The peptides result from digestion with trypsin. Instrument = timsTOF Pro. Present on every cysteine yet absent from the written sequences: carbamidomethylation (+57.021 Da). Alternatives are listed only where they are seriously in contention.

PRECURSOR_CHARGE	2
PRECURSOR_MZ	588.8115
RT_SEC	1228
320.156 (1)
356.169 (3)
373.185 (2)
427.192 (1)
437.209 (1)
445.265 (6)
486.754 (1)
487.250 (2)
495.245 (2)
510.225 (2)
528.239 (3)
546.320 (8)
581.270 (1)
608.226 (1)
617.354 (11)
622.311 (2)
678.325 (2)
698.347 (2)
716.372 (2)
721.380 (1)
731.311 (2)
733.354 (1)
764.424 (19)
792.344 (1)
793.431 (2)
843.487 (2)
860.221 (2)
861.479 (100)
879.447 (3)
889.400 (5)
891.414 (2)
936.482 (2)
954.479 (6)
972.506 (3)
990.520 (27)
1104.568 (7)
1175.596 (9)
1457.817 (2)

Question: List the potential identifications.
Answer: SVEPFATAVQK (high)

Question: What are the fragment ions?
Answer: 861.479 y8 | 990.520 y9 | 764.424 y7 | 617.354 y6 | 546.320 y5 | 972.506 y9-H2O | 487.250 y9-NH3++ | 486.754 y9-H2O++ | 320.156 internal-FAT

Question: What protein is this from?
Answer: CID domain-containing protein (PDIGIT_LOCUS14217, A0A9W4XQY9), residues 159 to 169.